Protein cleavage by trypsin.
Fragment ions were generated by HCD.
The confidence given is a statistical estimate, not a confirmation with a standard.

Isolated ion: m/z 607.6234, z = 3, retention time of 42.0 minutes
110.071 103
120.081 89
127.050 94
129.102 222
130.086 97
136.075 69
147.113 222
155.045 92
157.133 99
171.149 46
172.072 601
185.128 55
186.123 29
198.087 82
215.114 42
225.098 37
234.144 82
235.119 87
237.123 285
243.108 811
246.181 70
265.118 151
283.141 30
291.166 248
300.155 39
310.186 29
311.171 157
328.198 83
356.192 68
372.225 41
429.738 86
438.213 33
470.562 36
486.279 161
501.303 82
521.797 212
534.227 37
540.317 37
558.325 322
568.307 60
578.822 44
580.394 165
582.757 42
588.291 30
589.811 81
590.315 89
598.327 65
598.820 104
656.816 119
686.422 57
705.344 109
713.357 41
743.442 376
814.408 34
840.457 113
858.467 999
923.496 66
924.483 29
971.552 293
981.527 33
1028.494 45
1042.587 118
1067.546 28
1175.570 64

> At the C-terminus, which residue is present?
Lysine (K)

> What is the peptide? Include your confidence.
TYFPHFDVSHGSAQ(deam)VK
Confidence in the match: 95%

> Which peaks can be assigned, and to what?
[(147.113, "y1"), (246.181, "y2"), (590.315, "y6"), (814.408, "y8"), (1028.494, "y10"), (1175.570, "y11"), (588.291, "y11^2+"), (656.816, "y12^2+"), (705.344, "y13^2+"), (470.562, "y13^3+"), (265.118, "b2"), (129.102, "y1-18"), (130.086, "y1-17"), (237.123, "a2"), (110.071, "immonium H"), (120.081, "immonium F"), (136.075, "immonium Y")]